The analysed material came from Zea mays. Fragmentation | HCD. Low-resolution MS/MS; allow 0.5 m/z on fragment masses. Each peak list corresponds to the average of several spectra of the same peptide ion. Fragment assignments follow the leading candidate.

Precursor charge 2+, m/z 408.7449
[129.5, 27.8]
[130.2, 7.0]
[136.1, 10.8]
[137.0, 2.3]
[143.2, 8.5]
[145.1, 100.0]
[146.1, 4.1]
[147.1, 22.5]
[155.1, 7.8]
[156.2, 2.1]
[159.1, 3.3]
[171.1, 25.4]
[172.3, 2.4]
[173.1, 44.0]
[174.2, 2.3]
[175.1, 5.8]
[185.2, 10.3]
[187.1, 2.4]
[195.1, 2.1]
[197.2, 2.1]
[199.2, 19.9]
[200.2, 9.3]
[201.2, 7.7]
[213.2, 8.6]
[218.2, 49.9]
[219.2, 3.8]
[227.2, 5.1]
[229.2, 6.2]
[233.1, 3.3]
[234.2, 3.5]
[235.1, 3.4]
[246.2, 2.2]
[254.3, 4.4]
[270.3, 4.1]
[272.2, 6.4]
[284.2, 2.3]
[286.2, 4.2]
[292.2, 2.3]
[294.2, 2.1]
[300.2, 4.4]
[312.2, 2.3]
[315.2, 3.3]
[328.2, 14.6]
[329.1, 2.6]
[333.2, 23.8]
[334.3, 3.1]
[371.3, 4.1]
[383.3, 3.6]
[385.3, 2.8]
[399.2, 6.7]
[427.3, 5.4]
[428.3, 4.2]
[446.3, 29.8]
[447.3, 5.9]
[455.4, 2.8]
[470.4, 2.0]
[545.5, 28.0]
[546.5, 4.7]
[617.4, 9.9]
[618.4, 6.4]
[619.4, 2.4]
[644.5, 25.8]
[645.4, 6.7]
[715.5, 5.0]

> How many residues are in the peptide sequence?
Residue count: 8.

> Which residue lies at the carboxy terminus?
Lysine (K)

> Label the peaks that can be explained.
147.1 is y(1); 218.2 is y(2); 333.2 is y(3); 446.3 is y(4); 545.5 is y(5); 644.5 is y(6); 715.5 is y(7); 173.1 is b(2); 272.2 is b(3); 371.3 is b(4); 315.2 is y(3)-H2O; 155.1 is b(2)-H2O; 254.3 is b(3)-H2O; 145.1 is a(2); 447.3 is y(4) isotope; 546.5 is y(5) isotope; 645.4 is y(6) isotope

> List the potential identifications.
- TAVVLDAK	0.99

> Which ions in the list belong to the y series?
y1, y2, y3, y4, y5, y6 and y7.

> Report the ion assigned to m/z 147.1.
m/z: 147.1 | Ion: y(1) | Description: the last residue (K), charge 1+

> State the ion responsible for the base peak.
The ion a(2) gives the peak at m/z 145.1; it corresponds to the first 2 residues (TA), charge 1+, minus CO.

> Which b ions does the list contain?
b2, b3 and b4.